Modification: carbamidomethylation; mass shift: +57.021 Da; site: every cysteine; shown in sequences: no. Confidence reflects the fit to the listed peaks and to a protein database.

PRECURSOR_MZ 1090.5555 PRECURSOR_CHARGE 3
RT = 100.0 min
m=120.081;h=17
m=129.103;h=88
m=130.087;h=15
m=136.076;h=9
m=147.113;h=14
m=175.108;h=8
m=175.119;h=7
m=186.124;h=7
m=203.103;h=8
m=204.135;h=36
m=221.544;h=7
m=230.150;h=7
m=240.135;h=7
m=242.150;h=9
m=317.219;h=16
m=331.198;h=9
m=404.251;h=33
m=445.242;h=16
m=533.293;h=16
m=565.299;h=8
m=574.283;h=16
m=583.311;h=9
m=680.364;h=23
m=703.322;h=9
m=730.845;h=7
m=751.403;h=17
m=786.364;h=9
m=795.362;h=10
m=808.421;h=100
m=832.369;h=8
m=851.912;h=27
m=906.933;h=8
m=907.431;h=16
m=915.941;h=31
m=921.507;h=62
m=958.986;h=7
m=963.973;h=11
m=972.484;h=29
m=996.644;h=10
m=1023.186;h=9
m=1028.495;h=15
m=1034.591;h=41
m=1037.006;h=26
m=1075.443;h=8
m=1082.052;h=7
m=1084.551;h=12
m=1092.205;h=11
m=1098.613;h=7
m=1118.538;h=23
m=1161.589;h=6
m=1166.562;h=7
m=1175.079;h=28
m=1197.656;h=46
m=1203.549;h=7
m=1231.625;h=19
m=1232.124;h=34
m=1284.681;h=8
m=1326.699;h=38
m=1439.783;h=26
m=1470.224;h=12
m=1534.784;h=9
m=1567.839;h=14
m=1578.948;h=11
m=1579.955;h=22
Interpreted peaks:
147.113  y1 +K
204.135  y2 +G
317.219  y3 +L
404.251  y4 +S
533.293  y5 +E
680.364  y6 +F
751.403  y7 +A
808.421  y8 +G
921.507  y9 +L
1034.591  y10 +L
1197.656  y11 +Y
1326.699  y12 +E
1439.783  y13 +L
1567.839  y14 +Q
1470.224  y25++
1023.186  y26+++ +K
203.103  b2 +TT
331.198  b3 +K
445.242  b4 +N
574.283  b5 +E
703.322  b6 +E
832.369  b7 +E
1203.549  b10 +NEK
730.845  b12++ +EK
795.362  b13++ +E
851.912  b14++ +L
915.941  b15++ +Q
972.484  b16++ +L
1037.006  b17++ +E
1118.538  b18++ +Y
1175.079  b19++ +L
1231.625  b20++ +L
129.103  y1-H2O
130.087  y1-NH3
186.124  y2-H2O
786.364  b13-H2O++
906.933  b15-H2O++
907.431  b15-NH3++
963.973  b16-NH3++
1028.495  b17-NH3++
1166.562  b19-NH3++
175.108  a2
1084.551  parent-H2O+++
230.150  int(TK)
242.150  int(LQ)
120.081  imm(F)
136.076  imm(Y)
1232.124  b20++ isotope
Top hit: TTKNEEENEKEKELQLEYLLGAFESLGK
Estimated confidence: 99%
Competing matches: none in contention
Mods: none | Elemental formula: C143H229N35O52 | Theoretical neutral mass: 3268.6351 Da | Intensity explained: 88% | Backbone bonds with an ion: 23 of 27 | From protein: Proteasome adapter and scaffold protein ECM29 (ECPAS, Q5VYK3) | Protein positions: 1674-1701 | Taxon: Homo sapiens | Neutral mass: 3268.645 Da | Order taken from the database: N8-K10, E11-K12

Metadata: The material is from Homo sapiens. Sample conditions: material: bladder tissue; method: LC-MS/MS, Q Exactive HF. Proteolysis was carried out with trypsin. Fragmentation by HCD.